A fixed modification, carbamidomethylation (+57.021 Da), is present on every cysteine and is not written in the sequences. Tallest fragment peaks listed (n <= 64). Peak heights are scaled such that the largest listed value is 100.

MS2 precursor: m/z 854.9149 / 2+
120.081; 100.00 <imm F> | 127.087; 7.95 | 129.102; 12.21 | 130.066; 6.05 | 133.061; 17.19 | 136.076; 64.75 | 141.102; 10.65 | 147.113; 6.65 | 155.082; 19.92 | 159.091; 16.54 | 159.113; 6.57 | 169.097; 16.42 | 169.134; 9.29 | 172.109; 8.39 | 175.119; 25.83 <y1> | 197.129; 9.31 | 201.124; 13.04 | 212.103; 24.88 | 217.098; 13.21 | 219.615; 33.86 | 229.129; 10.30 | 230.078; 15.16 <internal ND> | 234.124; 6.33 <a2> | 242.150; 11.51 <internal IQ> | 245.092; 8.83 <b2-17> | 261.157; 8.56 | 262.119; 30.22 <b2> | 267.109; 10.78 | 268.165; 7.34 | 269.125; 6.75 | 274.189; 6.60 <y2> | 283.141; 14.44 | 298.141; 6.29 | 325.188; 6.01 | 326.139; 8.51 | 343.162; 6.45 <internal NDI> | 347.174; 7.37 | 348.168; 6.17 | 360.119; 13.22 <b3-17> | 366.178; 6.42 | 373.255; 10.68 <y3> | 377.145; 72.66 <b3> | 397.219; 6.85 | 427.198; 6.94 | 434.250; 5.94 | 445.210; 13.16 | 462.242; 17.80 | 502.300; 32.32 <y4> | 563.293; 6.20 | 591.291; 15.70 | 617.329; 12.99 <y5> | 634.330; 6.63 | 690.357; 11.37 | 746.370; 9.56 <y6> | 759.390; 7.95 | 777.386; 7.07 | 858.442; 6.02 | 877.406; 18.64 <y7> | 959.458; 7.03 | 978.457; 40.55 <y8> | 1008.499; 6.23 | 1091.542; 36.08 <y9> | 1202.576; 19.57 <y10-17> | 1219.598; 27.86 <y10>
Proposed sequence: FNDIQLTMEDEVVR, 99%
PTMs: none; Formula: C73H117N19O26S; Monoisotopic mass: 1707.8138 Da; Intensity explained: 49%; Bonds covered: 12 of 13; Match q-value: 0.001; Species: Plasmodium falciparum; Precursor neutral mass: 1707.815 Da

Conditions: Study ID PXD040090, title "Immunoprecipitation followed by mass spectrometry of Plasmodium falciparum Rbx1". Taxon: Plasmodium falciparum 3D7. Recorded for this sample: genotype: episomal PfRbx1-myc expression; treatment: Myc-Trap immunoprecipitation; extract: anti-Myc immunoprecipitate eluate. The proteins were cleaved with trypsin. The peptide ions were fragmented by HCD; the mass spectrometer was Q Exactive HF.